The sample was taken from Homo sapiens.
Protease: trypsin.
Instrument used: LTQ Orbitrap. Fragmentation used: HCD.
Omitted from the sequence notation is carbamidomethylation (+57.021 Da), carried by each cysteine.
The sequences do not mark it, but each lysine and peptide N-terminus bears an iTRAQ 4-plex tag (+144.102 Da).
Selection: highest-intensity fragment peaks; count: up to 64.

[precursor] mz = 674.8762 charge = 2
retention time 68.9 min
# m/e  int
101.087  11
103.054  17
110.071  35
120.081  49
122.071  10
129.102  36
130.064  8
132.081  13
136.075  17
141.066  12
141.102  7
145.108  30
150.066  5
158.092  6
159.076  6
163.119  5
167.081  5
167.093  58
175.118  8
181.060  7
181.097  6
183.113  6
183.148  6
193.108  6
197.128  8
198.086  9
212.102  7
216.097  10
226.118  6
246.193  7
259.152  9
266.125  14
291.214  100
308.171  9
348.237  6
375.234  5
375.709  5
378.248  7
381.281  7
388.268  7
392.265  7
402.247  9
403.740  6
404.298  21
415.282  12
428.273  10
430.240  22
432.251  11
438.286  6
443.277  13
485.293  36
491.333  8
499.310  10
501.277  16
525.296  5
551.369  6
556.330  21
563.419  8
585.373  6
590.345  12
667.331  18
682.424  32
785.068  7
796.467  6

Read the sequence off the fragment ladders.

For precursor m/z 674.8762 and charge 2+: neutral mass 1347.738 Da.

Reading the y ions from the C-terminus, with water plus a proton (19.018) as the start:
y1 175.118: +156.100 = R
y3 375.234: +200.116 = tentatively L/I + S, or T + V, order unknown
y5 585.373: +210.139 = tentatively L/I + P, order unknown
y6 682.424: +97.051 = P
y7 796.467: +114.043 = N
How far from the last y ion to MH+? 552.28 = an unassigned stretch

Stepping through the b ions from the N-terminus, beginning from a proton (1.007):
b1 259.152: +258.145 = N with the terminal +144.10
b(n) 667.331: +408.179 = an unassigned stretch

Joining the ladders at b 259.152 and y 796.467: 294.13 = tentatively F + F

What the steps support is N{294.13}NP{210.139}{200.116}R; they leave the rest open.

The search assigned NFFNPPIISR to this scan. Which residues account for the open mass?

294.13 Da is FF, whose residues add up to 294.137.
210.139 Da is PI, whose residues add up to 210.137.
200.116 Da is IS, whose residues add up to 200.116.
The peptide's calculated mass is 1347.742 Da.

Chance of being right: 99%
Annotated peaks: imm F (120.081), whole tag (145.108), y1-17 (158.092), y1 (175.118), b1 (259.152), y3 (375.234), a3 (525.296), y5 (585.373), b4 (667.331), y6 (682.424), y7 (796.467)